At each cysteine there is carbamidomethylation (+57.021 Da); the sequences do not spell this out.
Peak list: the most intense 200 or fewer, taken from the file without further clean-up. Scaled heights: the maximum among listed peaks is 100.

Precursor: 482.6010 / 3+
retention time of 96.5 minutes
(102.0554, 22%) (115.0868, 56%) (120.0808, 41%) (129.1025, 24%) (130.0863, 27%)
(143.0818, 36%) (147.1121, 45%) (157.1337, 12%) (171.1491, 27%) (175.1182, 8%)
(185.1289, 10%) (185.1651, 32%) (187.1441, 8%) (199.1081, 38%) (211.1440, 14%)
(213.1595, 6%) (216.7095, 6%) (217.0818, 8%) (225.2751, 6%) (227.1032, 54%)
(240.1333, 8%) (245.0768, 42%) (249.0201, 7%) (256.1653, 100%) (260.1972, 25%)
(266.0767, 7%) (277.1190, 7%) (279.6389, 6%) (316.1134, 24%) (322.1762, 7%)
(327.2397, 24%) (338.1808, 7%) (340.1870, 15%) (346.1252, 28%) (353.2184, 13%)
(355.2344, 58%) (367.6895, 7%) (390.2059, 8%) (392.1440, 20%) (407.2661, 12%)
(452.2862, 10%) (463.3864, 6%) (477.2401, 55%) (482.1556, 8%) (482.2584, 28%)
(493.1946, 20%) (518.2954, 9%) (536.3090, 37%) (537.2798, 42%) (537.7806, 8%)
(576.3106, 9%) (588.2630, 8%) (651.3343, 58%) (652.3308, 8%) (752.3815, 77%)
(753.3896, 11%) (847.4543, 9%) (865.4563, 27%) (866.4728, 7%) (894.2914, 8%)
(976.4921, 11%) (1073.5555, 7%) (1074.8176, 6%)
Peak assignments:
y(1)+: 147.1121
y(2)+: 260.1972
y(3)+: 407.2661
y(4)+: 536.3090
y(5)+: 651.3343
y(6)+: 752.3815
y(7)+: 865.4563
b(2)+: 143.0818
b(3)+: 256.1653
b(4)+: 355.2344
b(5)+: 452.2862
y(1)-H2O+: 129.1025
y(1)-NH3+: 130.0863
y(4)-H2O+: 518.2954
y(6)-H2O++: 367.6895
y(7)-H2O+: 847.4543
y(8)-H2O+: 976.4921
y(9)-H2O+: 1073.5555
y(9)-H2O++: 537.2798
a(2)+: 115.0868
a(4)+: 327.2397
int(AI-CO): 157.1337
int(AI): 185.1289
int(IV-CO): 185.1651
int(PE-CO): 199.1081
int(IV): 213.1595
int(TD): 217.0818
int(PE): 227.1032
int(DE): 245.0768
int(EF): 277.1190
int(PEL-H2O): 322.1762
int(PEL): 340.1870
int(TDE): 346.1252
int(DEF): 392.1440
int(TDEF): 493.1946
imm E: 102.0554
imm F: 120.0808
y(9)-H2O++ iso1: 537.7806
y(6)+ iso1: 753.3896
Candidate sequences:
1) AAIVPELTDEFIK	99%
Molecular formula: C67H108N14O21
Error: -0.1 ppm
Matched intensity: 79%
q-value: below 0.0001
Source protein: ATP synthase subunit delta (atpH, P37811)
Organism: Bacillus subtilis
Residues the ladder does not order: none

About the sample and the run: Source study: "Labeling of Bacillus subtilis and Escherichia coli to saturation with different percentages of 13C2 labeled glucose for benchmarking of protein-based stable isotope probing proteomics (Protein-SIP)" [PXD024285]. The study's record names Escherichia coli and Bacillus subtilis subsp. subtilis 6051-HGW. Sample conditions: strain: ATCC 6051; material: cells; medium: Bacillus minimal medium with glucose; treatment: glucose-2-13C labeling; dose: 0% 13C2 glucose (natural abundance). Protease: trypsin. Instrument and fragmentation method: Q Exactive Plus, HCD.